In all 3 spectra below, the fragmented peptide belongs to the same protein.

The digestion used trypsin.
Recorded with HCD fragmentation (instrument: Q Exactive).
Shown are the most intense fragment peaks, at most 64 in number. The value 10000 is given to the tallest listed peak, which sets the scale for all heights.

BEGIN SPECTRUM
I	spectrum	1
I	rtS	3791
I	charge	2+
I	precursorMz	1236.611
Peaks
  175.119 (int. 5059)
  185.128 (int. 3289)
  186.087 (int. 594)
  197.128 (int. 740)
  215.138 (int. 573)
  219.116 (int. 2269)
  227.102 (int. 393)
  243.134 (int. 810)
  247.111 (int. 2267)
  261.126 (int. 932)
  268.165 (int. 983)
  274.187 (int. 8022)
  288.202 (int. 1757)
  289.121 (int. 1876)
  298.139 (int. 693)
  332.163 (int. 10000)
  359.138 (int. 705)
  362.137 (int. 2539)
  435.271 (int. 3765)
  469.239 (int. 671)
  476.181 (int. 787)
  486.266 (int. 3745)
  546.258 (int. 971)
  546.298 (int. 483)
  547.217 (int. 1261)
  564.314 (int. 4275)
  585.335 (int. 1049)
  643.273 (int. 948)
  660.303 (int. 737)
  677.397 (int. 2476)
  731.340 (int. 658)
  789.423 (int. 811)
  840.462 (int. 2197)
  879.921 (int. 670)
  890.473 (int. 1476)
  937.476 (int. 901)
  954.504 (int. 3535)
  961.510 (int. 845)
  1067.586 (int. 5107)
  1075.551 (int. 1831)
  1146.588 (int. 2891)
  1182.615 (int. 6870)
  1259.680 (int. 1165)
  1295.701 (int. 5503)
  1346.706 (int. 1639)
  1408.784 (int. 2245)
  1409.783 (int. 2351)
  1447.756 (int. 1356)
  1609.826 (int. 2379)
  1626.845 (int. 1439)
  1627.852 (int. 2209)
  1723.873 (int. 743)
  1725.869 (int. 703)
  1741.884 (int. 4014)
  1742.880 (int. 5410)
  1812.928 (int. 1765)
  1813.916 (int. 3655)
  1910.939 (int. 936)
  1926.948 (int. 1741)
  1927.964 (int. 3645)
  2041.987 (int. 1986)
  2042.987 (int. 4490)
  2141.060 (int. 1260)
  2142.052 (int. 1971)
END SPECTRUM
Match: AIM(ox)VDNADW(diox)LLDLNYIEFLR 0.90
Ion assignments:
ion	m/z
y1 +R	175.119
y2 +L	288.202
y3 +F	435.271
y4 +E	564.314
y5 +I	677.397
y6 +Y	840.462
y7 +N	954.504
y8 +L	1067.586
y9 +D	1182.615
y10 +L	1295.701
y11 +L	1408.784
y12 +W(diox)	1626.845
y13 +D	1741.884
y14 +A	1812.928
y15 +N	1926.948
y16 +D	2041.987
y17 +V	2141.060
b2 +AI	185.128
b3 +M(ox)	332.163
b5 +VD	546.258
b6 +N	660.303
b7 +A	731.340
y4-H2O	546.298
y7-NH3	937.476
y12-NH3	1609.826
y13-H2O	1723.873
b3-CH4SO	268.165
b6-NH3	643.273
internal NA	186.087
internal IE-CO	215.138
internal M(ox)V-CO	219.116
internal IE	243.134
internal M(ox)V	247.111
internal IM(ox)	261.126
internal M(ox)VD	362.137
internal M(ox)VDN	476.181
y11 13C	1409.783
y12 13C	1627.852
y13 13C	1742.880
y14 13C	1813.916
y15 13C	1927.964
y16 13C	2042.987
y17 13C	2142.052

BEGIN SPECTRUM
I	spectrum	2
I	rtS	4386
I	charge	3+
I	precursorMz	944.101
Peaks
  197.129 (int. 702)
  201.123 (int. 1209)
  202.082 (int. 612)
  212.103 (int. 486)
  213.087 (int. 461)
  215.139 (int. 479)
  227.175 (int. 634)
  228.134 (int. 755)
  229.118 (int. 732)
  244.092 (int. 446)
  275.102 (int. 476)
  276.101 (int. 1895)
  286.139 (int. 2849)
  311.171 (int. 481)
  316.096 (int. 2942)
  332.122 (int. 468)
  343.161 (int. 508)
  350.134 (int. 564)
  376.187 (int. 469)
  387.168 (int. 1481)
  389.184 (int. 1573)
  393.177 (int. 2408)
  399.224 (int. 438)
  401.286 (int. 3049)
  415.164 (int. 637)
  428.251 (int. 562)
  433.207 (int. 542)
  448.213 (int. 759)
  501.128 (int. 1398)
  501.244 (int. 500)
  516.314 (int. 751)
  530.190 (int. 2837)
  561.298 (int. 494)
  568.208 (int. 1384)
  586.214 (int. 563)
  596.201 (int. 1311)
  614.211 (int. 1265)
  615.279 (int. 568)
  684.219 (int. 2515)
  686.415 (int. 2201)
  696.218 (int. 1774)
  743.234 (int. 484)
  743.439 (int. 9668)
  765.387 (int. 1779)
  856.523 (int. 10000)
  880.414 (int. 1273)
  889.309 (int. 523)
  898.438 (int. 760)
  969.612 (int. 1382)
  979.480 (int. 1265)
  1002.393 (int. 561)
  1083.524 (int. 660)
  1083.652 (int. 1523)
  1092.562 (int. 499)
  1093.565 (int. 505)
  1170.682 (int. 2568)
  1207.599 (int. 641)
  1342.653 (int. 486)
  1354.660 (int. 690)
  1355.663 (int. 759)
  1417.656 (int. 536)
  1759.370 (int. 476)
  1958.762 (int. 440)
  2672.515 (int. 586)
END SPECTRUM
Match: EYGC(triox)IM(ox)QLGGDDQWSNILGGIDLIR 0.90
Ion assignments:
ion	m/z
y3 +LIR	401.286
y4 +D	516.314
y6 +GI	686.415
y7 +G	743.439
y8 +L	856.523
y9 +I	969.612
y10 +N	1083.652
y11 +S	1170.682
b3 +EYG	350.134
b4 +C(triox)	501.128
b5 +I	614.211
b7 +M(ox)Q	889.309
b8 +L	1002.393
b2-H2O	275.102
b3-H2O	332.122
b5-H2O	596.201
b6-H2O	743.234
a5	586.214
internal ID-CO	201.123
internal SN	202.082
internal IL	227.175
internal NI	228.134
internal ID	229.118
internal DQ	244.092
internal M(ox)Q	276.101
internal GID	286.139
internal LGGD	343.161
internal IM(ox)Q	389.184
internal GIDL	399.224
internal SNIL	428.251
internal WSNI	501.244

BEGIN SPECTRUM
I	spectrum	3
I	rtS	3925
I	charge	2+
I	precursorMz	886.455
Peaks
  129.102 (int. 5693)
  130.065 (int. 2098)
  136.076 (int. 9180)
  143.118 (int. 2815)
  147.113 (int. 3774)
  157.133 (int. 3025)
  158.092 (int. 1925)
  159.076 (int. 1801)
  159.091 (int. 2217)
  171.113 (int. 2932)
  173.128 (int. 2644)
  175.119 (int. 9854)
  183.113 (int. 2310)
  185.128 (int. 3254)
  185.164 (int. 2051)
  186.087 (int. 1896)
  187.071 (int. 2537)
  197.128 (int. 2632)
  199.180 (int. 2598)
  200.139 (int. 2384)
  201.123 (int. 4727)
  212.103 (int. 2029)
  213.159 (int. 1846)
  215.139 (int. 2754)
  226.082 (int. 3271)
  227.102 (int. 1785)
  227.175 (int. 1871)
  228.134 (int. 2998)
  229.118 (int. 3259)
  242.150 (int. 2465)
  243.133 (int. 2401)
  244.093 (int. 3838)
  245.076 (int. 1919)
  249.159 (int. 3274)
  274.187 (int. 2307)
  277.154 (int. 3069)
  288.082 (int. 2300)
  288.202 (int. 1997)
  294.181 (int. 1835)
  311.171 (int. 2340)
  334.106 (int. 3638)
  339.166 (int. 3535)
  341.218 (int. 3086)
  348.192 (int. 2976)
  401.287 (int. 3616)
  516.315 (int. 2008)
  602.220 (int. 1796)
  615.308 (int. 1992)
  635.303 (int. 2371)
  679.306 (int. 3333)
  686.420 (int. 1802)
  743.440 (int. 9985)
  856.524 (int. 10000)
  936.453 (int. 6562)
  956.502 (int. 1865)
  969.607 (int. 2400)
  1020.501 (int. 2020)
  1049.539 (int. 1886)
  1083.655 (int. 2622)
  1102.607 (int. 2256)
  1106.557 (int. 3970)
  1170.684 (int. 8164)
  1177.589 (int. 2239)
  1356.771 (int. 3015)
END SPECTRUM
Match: GDDQWSNILGGIDLIR 0.99
Ion assignments:
ion	m/z
y1 +R	175.119
y2 +I	288.202
y3 +L	401.287
y4 +D	516.315
y6 +GI	686.420
y7 +G	743.440
y8 +L	856.524
y9 +I	969.607
y10 +N	1083.655
y11 +S	1170.684
y12 +W	1356.771
b3 +GDD	288.082
b5 +QW	602.220
y1-NH3	158.092
internal LGG	228.134
internal NIL	341.218
imm W	159.091

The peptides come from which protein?
Tyrosine--tRNA ligase (tyrS, A3DDC9, Acetivibrio thermocellus).

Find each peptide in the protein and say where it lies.
AIMVDNADWLLDLNYIEFLR (117-136), EYGCIMQLGGDDQWSNILGGIDLIR (182-206), GDDQWSNILGGIDLIR (191-206).

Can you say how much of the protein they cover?
Of 408 residues, they cover 45 (11%).